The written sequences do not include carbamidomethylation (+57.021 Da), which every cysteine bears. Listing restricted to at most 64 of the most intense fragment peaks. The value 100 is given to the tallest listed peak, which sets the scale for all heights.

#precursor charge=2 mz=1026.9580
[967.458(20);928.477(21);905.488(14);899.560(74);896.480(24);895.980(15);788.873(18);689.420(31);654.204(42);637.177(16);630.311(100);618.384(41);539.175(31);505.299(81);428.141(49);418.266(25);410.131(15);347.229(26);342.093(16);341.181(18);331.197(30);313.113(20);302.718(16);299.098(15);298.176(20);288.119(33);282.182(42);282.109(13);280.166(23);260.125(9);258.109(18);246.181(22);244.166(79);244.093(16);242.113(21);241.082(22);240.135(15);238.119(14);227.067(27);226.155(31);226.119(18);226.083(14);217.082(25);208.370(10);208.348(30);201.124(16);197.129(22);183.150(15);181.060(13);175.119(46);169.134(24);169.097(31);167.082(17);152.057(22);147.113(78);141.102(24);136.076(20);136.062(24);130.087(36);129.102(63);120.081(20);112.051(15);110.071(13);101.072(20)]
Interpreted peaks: 101.072 [a1], 129.102 [y1-H2O], 130.087 [y1-NH3], 147.113 [y1], 226.083 [b2-H2O], 227.067 [b2-NH3], 242.113 [SAT-H2O internal], 244.093 [b2], 246.181 [y2], 260.125 [SAT internal], 282.182 [PLA internal], 342.093 [b3-NH3], 347.229 [y3], 418.266 [y4], 428.141 [b4-H3PO4], 505.299 [y5], 618.384 [y6], 689.420 [y7], 899.560 [y9]
ID: QDDS[+79.9663]QDQEQPLAISATVK
Confidence: 99%
Modified residues: phosphorylation on S4
Explained intensity: 39%
Cleavages seen: 9 of 17
Protein match: CCAAT-box-binding transcription factor (NCU09894, Q7S205)
Position in protein: 231-248

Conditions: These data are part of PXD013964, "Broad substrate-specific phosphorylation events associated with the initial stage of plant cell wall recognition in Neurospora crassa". This sample is of Neurospora crassa origin. The study asks how Neurospora crassa changes protein phosphorylation in the first minutes after sensing plant cell wall-related sugars. Sucrose-grown wild-type mycelium was starved briefly, then shifted for 2 min to D-galacturonic acid plus L-rhamnose, D-glucose, D-xylose, cellobiose or glucomannodextrins, or kept for 1 h without carbon, with 4 biological replicates. Global proteome and IMAC-enriched phosphoproteome were measured label-free. Cleaved with trypsin. The peptides were measured on Q Exactive.